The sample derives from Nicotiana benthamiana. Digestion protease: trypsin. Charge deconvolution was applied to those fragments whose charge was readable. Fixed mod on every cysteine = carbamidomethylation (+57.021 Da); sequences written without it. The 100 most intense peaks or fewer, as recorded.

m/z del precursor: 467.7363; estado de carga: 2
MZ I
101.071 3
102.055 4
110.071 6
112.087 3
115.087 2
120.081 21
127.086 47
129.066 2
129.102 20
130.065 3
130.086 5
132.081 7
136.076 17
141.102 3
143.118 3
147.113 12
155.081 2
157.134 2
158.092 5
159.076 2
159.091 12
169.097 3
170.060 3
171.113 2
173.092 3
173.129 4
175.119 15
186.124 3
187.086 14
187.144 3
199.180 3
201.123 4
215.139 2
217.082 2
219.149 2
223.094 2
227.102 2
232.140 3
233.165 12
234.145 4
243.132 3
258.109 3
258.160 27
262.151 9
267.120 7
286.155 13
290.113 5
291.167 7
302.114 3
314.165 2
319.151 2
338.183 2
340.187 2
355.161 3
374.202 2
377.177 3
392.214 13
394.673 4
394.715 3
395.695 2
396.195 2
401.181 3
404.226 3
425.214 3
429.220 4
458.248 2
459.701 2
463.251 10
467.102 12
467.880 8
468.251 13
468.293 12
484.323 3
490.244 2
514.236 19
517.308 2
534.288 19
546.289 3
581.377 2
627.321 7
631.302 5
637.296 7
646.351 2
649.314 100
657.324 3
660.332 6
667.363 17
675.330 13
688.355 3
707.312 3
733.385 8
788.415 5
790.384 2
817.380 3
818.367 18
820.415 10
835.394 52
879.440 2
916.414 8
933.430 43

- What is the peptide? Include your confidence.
  VWDAATGSK
Assignment confidence: firm, 99%

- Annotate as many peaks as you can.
  147.113 [y1 +K] | 234.145 [y2 +S] | 291.167 [y3 +G] | 392.214 [y4 +T] | 463.251 [y5 +A] | 534.288 [y6 +A] | 649.314 [y7 +D] | 835.394 [y8 +W] | 286.155 [b2 +VW] | 401.181 [b3 +D] | 129.102 [y1-H2O] | 130.086 [y1-NH3] | 374.202 [y4-H2O] | 631.302 [y7-H2O] | 817.380 [y8-H2O] | 818.367 [y8-NH3] | 258.160 [a2] | 258.109 [internal DAA] | 159.091 [W immonium]

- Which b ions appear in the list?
  b2 and b3.

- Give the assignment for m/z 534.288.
  At m/z 534.288: y6, corresponding to the last 6 residues (AATGSK), charge 1+.